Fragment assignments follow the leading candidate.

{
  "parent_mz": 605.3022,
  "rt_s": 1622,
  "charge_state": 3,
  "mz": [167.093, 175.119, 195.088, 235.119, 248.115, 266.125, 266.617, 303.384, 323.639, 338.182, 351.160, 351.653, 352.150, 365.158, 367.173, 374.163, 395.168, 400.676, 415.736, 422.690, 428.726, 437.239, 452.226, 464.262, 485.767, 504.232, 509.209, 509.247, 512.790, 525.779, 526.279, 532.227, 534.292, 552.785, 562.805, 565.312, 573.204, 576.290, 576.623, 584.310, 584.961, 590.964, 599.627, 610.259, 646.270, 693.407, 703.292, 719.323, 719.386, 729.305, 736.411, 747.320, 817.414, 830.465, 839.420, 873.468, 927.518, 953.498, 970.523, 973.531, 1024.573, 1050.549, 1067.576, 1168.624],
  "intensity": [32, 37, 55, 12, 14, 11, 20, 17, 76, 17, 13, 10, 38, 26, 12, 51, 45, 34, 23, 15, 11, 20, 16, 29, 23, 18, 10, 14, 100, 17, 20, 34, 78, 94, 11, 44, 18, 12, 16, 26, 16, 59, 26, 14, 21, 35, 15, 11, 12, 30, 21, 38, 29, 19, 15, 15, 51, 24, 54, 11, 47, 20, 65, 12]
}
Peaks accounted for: 167.09 (a2), 175.12 (y1), 195.09 (b2), 235.12 (internal PH), 248.12 (b3-H2O), 266.13 (b3), 266.62 (b5^2), 323.64 (b6^2), 338.18 (y2), 365.16 (b7-H2O^2), 367.17 (a4), 374.16 (b7^2), 395.17 (b4), 422.69 (b8^2), 428.73 (y6-NH3^2), 437.24 (y6^2), 452.23 (y3), 485.77 (y7^2), 504.23 (a5), 525.78 (y8-NH3^2), 526.28 (y8-NH3^2 M+1), 532.23 (b5), 534.29 (y8^2), 565.31 (y4), 599.63 (precursor-NH3^3), 646.27 (b6), 719.32 (a7), 719.39 (y5-NH3), 729.31 (b7-H2O), 736.41 (y5), 747.32 (b7), 873.47 (y6), 953.50 (y7-NH3), 970.52 (y7), 1050.55 (y8-NH3), 1067.58 (y8), 1168.62 (y9)
Possible identities:
- HGAEHNTPPHK(carb)INYR, probability 90%
Mods: carbamylation on K11
Chemical formula: C78H116N28O23
Precursor error: +4.4 ppm
Bond coverage: 13 of 14
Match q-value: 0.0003
Stretches of unproven order: H1-G2

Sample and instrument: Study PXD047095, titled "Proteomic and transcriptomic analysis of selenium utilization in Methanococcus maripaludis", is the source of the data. Species sampled: Methanococcus maripaludis. Digestion was done with trypsin. The mass spectrometer used was Q Exactive, with HCD as the fragmentation method.